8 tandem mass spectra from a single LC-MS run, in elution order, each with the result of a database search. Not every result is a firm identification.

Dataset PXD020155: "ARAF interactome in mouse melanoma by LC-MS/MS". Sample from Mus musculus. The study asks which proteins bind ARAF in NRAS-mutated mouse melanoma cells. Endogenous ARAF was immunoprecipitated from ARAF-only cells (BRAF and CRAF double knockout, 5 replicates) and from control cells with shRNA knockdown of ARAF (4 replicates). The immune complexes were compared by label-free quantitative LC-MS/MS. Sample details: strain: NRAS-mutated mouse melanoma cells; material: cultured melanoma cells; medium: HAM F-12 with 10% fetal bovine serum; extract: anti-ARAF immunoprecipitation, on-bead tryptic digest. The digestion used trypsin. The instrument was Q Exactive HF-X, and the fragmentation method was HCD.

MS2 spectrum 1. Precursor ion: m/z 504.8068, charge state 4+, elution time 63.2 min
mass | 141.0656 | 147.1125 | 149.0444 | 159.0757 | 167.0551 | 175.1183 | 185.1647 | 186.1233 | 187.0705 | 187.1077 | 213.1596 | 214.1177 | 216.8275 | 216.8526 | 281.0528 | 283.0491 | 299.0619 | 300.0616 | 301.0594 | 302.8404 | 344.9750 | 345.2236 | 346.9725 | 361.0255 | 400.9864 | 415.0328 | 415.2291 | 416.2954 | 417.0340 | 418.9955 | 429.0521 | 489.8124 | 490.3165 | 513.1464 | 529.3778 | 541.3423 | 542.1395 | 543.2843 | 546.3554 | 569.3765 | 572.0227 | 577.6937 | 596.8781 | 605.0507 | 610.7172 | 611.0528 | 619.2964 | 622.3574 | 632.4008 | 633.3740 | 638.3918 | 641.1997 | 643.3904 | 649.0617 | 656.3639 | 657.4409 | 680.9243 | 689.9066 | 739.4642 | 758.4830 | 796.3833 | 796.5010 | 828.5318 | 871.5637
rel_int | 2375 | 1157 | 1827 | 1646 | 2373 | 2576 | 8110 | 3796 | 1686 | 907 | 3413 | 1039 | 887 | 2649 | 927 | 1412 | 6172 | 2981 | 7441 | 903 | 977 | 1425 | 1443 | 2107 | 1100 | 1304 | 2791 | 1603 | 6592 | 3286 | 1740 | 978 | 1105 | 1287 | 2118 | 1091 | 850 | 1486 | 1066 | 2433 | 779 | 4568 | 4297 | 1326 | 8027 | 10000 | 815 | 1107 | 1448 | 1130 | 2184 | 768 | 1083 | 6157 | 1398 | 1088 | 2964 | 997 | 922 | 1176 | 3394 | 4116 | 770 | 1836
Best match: ADVTRLPATIARIPPVAVR (firm)
PTMs: none
Molecular formula: C90H158N28O24
Precursor error: -1.1 ppm
Marked peaks:
- 611.0528: y17³⁺ M+1
- 610.7172: y17³⁺
- 649.0617: y18³⁺
- 577.6937: y16³⁺
- 596.8781: y11²⁺
- 680.9243: y13²⁺
- 175.1183: y1
- 638.3918: y6
- 187.0705: b2
- 159.0757: a2
- 543.2843: b5
- 632.4008: y12²⁺
- 345.2236: y3
- 656.3639: b6
- 633.3740: b12²⁺
- 490.3165: y9²⁺ M+1
- 541.3423: y5
- 546.3554: y10²⁺
- 689.9066: b13²⁺
- 489.8124: y9²⁺

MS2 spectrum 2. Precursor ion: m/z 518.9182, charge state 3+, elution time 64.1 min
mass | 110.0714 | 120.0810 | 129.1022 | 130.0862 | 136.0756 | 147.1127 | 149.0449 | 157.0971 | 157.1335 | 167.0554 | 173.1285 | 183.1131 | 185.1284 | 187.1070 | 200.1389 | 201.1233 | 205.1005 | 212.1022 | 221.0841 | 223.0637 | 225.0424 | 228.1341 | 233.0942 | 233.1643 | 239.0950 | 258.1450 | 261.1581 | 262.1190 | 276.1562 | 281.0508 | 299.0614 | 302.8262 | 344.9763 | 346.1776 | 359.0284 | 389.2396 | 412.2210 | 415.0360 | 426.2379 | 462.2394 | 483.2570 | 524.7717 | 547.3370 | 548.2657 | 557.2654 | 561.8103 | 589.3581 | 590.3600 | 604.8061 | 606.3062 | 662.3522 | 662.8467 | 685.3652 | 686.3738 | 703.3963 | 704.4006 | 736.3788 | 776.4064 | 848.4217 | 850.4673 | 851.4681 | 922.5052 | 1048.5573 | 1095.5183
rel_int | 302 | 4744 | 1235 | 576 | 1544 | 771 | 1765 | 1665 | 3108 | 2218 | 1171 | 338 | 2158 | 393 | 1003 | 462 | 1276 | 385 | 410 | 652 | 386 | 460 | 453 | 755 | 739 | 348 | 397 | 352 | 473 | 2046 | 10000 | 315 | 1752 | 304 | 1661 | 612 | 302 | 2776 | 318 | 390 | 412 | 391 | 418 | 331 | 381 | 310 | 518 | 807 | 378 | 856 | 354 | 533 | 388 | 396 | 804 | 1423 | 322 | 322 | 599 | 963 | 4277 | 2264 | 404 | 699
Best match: TMNLGDFNDIMRK (firm)
PTMs: none
Molecular formula: C65H107N19O21S2
Precursor error: -0.2 ppm
Marked peaks:
- 120.0810: immonium F
- 205.1005: a2
- 129.1022: y1-H2O
- 147.1127: y1
- 1095.5183: y9
- 130.0862: y1-NH3
- 233.0942: b2
- 547.3370: y4
- 462.2394: y7²⁺
- 604.8061: y10²⁺
- 548.2657: y9²⁺
- 776.4064: y6

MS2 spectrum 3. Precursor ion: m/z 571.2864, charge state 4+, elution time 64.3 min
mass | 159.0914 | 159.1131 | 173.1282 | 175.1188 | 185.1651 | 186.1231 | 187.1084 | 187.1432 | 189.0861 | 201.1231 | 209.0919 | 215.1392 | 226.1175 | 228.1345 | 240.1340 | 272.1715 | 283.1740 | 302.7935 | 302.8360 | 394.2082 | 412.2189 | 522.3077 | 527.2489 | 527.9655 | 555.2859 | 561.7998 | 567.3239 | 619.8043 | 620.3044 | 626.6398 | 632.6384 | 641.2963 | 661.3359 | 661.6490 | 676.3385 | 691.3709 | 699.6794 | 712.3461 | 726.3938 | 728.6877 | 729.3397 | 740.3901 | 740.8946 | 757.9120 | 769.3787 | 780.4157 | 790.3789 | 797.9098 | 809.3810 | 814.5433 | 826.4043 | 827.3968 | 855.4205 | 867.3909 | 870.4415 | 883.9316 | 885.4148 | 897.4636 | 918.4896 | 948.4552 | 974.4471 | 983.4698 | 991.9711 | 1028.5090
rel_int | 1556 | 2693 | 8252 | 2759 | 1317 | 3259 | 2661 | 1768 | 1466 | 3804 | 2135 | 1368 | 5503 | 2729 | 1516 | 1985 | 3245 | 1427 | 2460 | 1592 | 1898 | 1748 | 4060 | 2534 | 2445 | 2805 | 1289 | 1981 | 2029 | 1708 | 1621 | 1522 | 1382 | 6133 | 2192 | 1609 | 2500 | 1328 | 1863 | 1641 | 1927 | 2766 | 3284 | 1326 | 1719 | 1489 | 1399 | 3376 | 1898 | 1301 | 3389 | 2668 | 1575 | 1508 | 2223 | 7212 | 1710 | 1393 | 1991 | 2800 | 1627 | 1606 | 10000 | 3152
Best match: VSISEGDDKIEYRAWNPFR (firm)
PTMs: none
Molecular formula: C102H152N28O32
Precursor error: +1.6 ppm
Marked peaks:
- 991.9711: y16²⁺
- 883.9316: y14²⁺
- 661.6490: y16³⁺
- 797.9098: y12²⁺
- 740.8946: y11²⁺ M+1
- 948.4552: y15²⁺
- 740.3901: y11²⁺
- 175.1188: y1
- 159.1131: a2
- 187.1084: b2
- 555.2859: y8²⁺
- 620.3044: y9²⁺ M+1
- 619.8043: y9²⁺
- 632.6384: y15³⁺
- 855.4205: y13²⁺
- 159.0914: immonium W

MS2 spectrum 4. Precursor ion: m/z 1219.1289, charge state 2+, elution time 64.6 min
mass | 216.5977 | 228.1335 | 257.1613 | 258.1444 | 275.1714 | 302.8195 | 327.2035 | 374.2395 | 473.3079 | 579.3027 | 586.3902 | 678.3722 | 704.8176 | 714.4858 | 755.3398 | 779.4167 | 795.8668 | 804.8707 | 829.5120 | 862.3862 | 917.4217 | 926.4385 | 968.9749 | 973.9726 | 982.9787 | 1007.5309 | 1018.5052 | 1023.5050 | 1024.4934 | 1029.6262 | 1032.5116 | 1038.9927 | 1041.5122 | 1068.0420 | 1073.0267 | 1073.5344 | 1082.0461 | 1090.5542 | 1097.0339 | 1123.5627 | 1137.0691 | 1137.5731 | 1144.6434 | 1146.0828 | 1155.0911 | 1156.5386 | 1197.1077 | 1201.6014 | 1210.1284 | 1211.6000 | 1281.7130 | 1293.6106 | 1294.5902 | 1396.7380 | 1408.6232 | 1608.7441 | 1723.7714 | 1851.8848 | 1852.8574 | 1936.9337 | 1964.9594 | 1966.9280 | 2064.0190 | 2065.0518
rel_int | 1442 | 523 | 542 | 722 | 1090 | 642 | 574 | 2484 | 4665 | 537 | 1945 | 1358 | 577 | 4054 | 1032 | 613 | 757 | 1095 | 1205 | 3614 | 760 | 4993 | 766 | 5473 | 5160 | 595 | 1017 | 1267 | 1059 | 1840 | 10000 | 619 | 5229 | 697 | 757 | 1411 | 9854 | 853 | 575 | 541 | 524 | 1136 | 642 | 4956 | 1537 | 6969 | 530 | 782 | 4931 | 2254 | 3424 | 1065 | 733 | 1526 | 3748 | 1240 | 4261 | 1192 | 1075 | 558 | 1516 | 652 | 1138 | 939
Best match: RGFAFVTFDDHDTVDKIVVQK (firm)
PTMs: none
Molecular formula: C111H169N29O33
Precursor error: -0.2 ppm
Marked peaks:
- 1032.5116: b18²⁺
- 1082.0461: b19²⁺
- 1156.5386: b10
- 973.9726: b17-H2O²⁺
- 1041.5122: b9
- 982.9787: b17²⁺
- 926.4385: b16²⁺
- 1146.0828: b20²⁺
- 1210.1284: precursor-H2O²⁺
- 473.3079: y4
- 1723.7714: b15
- 714.4858: y6
- 1408.6232: b12
- 862.3862: b15²⁺
- 1281.7130: y11
- 374.2395: y3
- 586.3902: y5
- 1029.6262: y9
- 1396.7380: y12
- 1964.9594: b17
- 1073.5344: b19-NH3²⁺
- 678.3722: b6
- 1023.5050: b9-H2O
- 1608.7441: b14
- 829.5120: y7
- 2064.0190: b18
- 1137.5731: b20-NH3²⁺
- 804.8707: b14²⁺
- 275.1714: y2
- 1293.6106: b11
- 1024.4934: b9-NH3
- 755.3398: b13²⁺
- 917.4217: b16-H2O²⁺
- 795.8668: b14-H2O²⁺
- 258.1444: y2-NH3
- 779.4167: b7
- 704.8176: b12²⁺
- 327.2035: internal-VVQ
- 257.1613: y2-H2O
- 579.3027: b5
- 1137.0691: b20-H2O²⁺
- 228.1335: internal-VQ

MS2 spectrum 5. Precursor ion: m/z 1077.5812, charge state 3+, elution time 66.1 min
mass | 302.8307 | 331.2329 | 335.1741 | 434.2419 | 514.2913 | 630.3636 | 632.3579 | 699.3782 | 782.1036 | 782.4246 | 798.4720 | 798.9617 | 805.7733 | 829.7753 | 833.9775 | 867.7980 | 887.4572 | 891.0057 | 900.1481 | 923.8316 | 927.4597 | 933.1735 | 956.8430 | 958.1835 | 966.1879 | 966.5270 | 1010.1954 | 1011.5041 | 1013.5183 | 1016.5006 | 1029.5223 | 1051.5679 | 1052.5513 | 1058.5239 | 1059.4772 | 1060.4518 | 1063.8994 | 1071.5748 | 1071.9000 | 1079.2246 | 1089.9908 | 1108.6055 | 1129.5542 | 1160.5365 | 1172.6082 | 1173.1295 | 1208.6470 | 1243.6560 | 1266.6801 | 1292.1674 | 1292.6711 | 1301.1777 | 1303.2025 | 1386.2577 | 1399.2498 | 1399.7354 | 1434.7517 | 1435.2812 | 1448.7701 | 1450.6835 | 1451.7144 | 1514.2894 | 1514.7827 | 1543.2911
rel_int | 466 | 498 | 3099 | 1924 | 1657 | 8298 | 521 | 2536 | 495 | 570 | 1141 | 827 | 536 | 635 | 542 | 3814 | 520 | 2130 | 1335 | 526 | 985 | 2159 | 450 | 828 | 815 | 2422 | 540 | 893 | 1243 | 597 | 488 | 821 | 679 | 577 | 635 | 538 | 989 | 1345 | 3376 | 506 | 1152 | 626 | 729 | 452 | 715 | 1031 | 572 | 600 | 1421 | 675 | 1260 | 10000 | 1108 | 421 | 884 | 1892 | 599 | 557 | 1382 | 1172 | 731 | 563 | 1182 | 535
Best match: INRVTDRNITLSLVANPSHLEAADPVVMGK (good)
PTMs: none
Molecular formula: C139H236N42O44S
Precursor error: -0.7 ppm
Marked peaks:
- 1301.1777: b24²⁺
- 630.3636: y6
- 1071.9000: precursor-NH3³⁺
- 335.1741: y3
- 699.3782: b6
- 891.0057: b16²⁺
- 434.2419: y4
- 1266.6801: y24²⁺
- 1448.7701: b27²⁺
- 1071.5748: precursor-H2O³⁺
- 1292.6711: b24-NH3²⁺
- 1514.7827: b28²⁺ M+1
- 798.4720: b14²⁺
- 1399.2498: b26²⁺
- 1051.5679: b19²⁺
- 1292.1674: b24-H2O²⁺
- 1243.6560: b23²⁺
- 1016.5006: y10
- 1514.2894: b28²⁺
- 833.9775: b15²⁺
- 887.4572: y9

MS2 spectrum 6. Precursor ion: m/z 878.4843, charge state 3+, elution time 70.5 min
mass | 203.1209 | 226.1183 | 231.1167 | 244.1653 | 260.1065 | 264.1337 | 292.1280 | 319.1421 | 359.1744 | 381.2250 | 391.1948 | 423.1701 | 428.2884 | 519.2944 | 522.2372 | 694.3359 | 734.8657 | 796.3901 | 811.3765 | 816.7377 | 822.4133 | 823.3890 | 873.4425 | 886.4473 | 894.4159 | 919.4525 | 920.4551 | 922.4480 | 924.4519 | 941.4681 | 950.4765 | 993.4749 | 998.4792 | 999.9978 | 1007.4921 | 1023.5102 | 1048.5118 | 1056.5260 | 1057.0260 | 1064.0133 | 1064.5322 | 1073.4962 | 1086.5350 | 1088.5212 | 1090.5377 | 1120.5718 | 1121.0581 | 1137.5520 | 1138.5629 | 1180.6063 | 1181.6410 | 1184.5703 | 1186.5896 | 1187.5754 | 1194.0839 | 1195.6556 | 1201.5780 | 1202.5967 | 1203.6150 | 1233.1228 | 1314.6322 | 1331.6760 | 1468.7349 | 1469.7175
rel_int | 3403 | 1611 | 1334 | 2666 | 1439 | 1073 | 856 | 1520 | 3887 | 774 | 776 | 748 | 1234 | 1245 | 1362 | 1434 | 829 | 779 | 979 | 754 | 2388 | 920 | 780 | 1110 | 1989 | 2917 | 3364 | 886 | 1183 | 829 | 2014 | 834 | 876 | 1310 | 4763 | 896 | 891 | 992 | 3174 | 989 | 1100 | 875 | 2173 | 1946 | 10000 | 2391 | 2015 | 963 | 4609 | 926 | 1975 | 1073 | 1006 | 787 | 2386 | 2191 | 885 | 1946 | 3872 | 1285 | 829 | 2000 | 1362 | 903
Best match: AIRESGMNLNPEVEGTLIRVPIPK (tentative)
Marked peaks:
- 244.1653: y2
- 1195.6556: b22²⁺
- 1086.5350: b10

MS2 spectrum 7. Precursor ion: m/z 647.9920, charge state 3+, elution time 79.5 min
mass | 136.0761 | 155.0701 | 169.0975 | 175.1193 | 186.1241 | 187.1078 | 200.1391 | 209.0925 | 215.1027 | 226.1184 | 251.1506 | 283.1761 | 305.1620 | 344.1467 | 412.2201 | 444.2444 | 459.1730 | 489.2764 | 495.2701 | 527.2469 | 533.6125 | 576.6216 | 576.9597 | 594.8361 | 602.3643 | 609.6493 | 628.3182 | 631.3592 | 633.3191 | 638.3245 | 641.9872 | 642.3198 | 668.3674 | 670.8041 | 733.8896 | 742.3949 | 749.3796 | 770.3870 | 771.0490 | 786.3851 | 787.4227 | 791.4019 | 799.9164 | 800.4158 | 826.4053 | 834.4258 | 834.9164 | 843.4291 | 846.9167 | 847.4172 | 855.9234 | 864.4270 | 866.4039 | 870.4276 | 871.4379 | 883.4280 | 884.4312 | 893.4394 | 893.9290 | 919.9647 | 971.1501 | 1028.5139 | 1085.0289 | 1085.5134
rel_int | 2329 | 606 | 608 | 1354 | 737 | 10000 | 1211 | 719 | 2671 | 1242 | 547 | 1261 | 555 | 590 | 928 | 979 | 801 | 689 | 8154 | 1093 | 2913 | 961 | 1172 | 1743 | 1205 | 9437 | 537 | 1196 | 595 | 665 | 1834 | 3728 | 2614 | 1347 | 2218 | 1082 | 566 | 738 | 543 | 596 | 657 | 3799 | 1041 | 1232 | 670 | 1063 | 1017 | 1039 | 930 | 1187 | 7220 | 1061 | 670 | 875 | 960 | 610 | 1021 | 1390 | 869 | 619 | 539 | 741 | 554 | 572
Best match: DVEDMFSRFGRIINSR (good)
PTMs: none
Molecular formula: C83H132N26O26S
Precursor error: +0.8 ppm
Marked peaks:
- 187.1078: a2
- 609.6493: y15³⁺
- 855.9234: y14-NH3²⁺
- 791.4019: y13-NH3²⁺
- 642.3198: precursor-NH3³⁺
- 533.6125: y13³⁺
- 215.1027: b2
- 668.3674: y11-NH3²⁺
- 733.8896: y12-NH3²⁺
- 641.9872: precursor-H2O³⁺
- 594.8361: y10-NH3²⁺
- 175.1193: y1
- 670.8041: b11²⁺
- 800.4158: y13²⁺ M+1
- 602.3643: y5
- 742.3949: y12²⁺
- 864.4270: y14²⁺
- 799.9164: y13²⁺
- 884.4312: b15²⁺
- 459.1730: b4
- 489.2764: y4
- 344.1467: b3

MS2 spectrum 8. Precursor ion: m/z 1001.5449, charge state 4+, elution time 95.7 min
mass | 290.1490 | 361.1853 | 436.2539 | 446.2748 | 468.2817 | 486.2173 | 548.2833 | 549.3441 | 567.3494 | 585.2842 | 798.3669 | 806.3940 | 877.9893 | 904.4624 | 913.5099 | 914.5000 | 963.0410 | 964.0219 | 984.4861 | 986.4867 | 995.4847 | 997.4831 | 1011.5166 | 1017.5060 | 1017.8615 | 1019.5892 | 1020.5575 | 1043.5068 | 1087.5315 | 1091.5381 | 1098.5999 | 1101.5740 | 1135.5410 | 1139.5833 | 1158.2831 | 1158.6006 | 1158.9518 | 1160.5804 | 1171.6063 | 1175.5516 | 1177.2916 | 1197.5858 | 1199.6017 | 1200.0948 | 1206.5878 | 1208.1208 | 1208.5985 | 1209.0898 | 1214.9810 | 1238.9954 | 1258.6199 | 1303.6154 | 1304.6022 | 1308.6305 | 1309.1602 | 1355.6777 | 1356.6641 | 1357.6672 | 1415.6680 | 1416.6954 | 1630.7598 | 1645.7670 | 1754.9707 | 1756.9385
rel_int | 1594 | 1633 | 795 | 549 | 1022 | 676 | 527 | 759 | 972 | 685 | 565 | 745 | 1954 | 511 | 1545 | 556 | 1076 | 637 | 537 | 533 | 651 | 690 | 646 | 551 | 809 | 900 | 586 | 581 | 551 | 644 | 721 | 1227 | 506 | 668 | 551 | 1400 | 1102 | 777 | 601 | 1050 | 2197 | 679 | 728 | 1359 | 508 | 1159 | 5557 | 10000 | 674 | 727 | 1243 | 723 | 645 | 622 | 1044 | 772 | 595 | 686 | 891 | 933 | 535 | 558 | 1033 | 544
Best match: AAFALGGLGSGFASTKEELSALVAPAFAHTSQVLIDKSLK (good)
PTMs: none
Molecular formula: C182H292N46O55
Precursor error: +1.0 ppm
Marked peaks:
- 1177.2916: y35³⁺
- 877.9893: y16²⁺
- 361.1853: b4
- 290.1490: b3
- 913.5099: y17²⁺
- 1101.5740: y32³⁺
- 963.0410: y18²⁺
- 1309.1602: b28-H2O²⁺
- 1754.9707: y16
- 1019.5892: y19²⁺
- 1098.5999: y21²⁺
- 1214.9810: y36³⁺
- 1158.2831: y34³⁺
- 1756.9385: y35-NH3²⁺
- 904.4624: b19²⁺